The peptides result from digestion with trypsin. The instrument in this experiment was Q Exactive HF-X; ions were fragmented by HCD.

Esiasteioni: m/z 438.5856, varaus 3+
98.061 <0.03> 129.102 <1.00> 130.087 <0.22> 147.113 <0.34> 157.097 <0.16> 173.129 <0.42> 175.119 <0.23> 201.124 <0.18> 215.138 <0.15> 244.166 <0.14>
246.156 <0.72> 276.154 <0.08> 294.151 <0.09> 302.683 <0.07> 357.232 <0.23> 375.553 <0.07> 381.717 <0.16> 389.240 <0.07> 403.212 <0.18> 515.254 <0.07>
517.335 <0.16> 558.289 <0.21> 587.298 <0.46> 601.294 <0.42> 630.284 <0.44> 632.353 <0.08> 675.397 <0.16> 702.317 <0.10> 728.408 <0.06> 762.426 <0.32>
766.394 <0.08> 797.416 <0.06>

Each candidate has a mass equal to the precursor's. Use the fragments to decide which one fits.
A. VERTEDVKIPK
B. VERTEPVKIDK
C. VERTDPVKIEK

Which one? C, VERTDPVKIEK. Matched b and y fragment ions: 2 for A, 1 for B and 7 for C.

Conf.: 0.99
Labelled peaks:
129.102 → y1-H2O
130.087 → y1-NH3
147.113 → y1
201.124 → a2
276.154 → y2
357.232 → y6 2+
389.240 → y3
517.335 → y4
601.294 → b5
797.416 → b7